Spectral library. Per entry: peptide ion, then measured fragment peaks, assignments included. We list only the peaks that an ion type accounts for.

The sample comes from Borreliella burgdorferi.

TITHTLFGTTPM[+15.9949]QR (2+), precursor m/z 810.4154
> 110.071 <36> = Imm-H
> 175.119 <10> = y1
> 187.144 <34> = a2
> 211.119 <12> = internal TH-CO
> 215.139 <17> = b2
> 221.104 <9> = internal TH-H2O
> 239.114 <61> = internal TH
> 322.152 <10> = internal THT-H2O
> 340.162 <17> = internal THT
> 352.199 <5> = internal ITH
> 425.252 <16> = a4
> 435.236 <17> = b4-H2O
> 453.247 <25> = b4
> 483.269 <13> = y4-CH4SO
> 526.300 <8> = a5
> 530.241 <8> = y4-NH3
> 536.284 <29> = b5-H2O
> 547.267 <17> = y4
> 554.295 <35> = b5
> 584.315 <7> = y5-CH4SO
> 620.827 <11> = y11-CH4SO 2+
> 643.821 <19> = y11-H2O 2+
> 648.315 <9> = y5
> 649.368 <25> = b6-H2O
> 652.826 <19> = y11 2+
> 667.378 <16> = b6
> 671.351 <8> = y12-CH4SO 2+
> 685.360 <9> = y6-CH4SO
> 694.345 <16> = y12-H2O 2+
> 703.350 <12> = y12 2+
> 742.386 <54> = y7-CH4SO
> 749.362 <12> = y6
> 778.417 <29> = parent-CH4SO 2+
> 796.436 <10> = b7-H2O
> 801.410 <25> = parent-H2O 2+
> 806.384 <56> = y7
> 814.447 <9> = b7
> 889.454 <86> = y8-CH4SO
> 953.452 <77> = y8
> 1002.538 <76> = y9-CH4SO
> 1066.536 <62> = y9
> 1103.585 <100> = y10-CH4SO
> 1149.572 <10> = y10-H2O
> 1167.583 <66> = y10
> 1240.644 <19> = y11-CH4SO
> 1304.642 <12> = y11
> 1341.692 <15> = y12-CH4SO
> 1405.686 <9> = y12
Conf.: near certain

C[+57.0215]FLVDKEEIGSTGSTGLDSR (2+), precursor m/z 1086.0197
> 175.119 <6> = y1
> 244.130 <6> = internal DK
> 262.151 <73> = y2
> 280.112 <46> = a2
> 308.107 <83> = b2
> 377.179 <6> = y3
> 393.197 <6> = a3
> 421.192 <85> = b3
> 520.260 <14> = b4
> 547.286 <10> = y5
> 635.287 <8> = b5
> 648.334 <5> = y6
> 735.365 <6> = y7
> 768.881 <11> = y15 2+
> 792.387 <12> = y8
> 826.396 <7> = y16 2+
> 874.417 <9> = b7-H2O
> 875.407 <7> = b7-NH3
> 875.930 <7> = y17 2+
> 892.425 <15> = b7
> 893.432 <19> = y9
> 932.470 <9> = y18 2+
> 980.467 <17> = y10
> 993.470 <6> = a8
> 1019.478 <5> = y11-H2O
> 1021.468 <20> = b8
> 1037.488 <100> = y11
> 1077.021 <17> = parent-H2O 2+
> 1106.551 <5> = a9
> 1134.549 <15> = b9
> 1150.572 <49> = y12
> 1279.615 <53> = y13
> 1390.642 <16> = y14-H2O
> 1408.657 <69> = y14
> 1536.751 <38> = y15
> 1633.767 <7> = y16-H2O
> 1651.779 <72> = y16
> 1750.847 <31> = y17
> 1863.929 <9> = y18
> 1909.879 <8> = b18
Conf.: near certain